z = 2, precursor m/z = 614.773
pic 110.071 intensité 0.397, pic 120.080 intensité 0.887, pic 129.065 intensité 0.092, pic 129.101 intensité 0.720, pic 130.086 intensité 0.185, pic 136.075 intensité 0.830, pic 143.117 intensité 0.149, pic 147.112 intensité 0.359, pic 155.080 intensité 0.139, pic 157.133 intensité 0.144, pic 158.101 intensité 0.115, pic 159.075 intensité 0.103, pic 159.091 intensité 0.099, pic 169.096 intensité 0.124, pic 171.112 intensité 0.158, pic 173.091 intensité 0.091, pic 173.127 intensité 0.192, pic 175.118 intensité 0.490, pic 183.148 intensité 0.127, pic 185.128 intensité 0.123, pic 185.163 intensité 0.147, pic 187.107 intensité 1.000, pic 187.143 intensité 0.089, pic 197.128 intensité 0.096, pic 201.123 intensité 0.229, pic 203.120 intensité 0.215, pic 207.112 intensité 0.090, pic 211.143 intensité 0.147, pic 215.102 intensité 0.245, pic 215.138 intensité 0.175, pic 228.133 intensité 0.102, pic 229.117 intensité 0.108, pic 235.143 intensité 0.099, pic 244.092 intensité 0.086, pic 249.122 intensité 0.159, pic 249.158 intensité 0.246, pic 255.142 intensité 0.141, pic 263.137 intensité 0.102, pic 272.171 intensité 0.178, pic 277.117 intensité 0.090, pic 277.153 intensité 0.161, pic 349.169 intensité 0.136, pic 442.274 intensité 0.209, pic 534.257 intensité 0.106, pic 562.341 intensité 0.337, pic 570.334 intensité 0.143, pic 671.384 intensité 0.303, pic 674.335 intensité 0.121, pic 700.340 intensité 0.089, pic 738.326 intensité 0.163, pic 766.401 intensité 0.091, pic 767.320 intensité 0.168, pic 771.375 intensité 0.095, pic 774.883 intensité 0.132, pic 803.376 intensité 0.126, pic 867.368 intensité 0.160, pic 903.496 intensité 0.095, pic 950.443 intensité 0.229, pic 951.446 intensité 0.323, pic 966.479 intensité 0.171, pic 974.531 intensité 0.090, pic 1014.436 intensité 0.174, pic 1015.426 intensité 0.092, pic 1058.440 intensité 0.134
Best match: DVFEM[+15.9949]ELSDK - 85%; something unlisted - 15%
Formula: C52H81N11O21S
Calculated monoisotopic mass: 1227.5329 Da
Cleavage: one end was not made by the enzyme
Order not fixed by the main ion series: D1-V2, M5-L7, S8-D9
Annotation: 187.107 = a(2), 120.080 = imm F, 129.101 = y(1)-H2O, 147.112 = y(1), 215.102 = b(2), 950.443 = y(8)-CH4SO, 130.086 = y(1)-NH3, 1014.436 = y(8), 738.326 = y(6), 867.368 = y(7), 349.169 = y(3), 803.376 = y(7)-CH4SO, 674.335 = y(6)-CH4SO

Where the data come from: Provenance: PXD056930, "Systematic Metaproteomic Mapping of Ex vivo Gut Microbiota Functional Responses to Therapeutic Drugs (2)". Ex vivo fecal microbiota cultured with drugs; proteins trypsin-digested; label-free nanoLC-MS/MS on C18 tip column, 1 h gradient, Orbitrap Exploris 480, DDA top-15 HCD. Sample conditions: organism: human gut metagenome; material: feces (ex vivo cultured gut microbiota). enzyme=trypsin. Mass spectrometer: Orbitrap Exploris 480. Fragmentation method: HCD.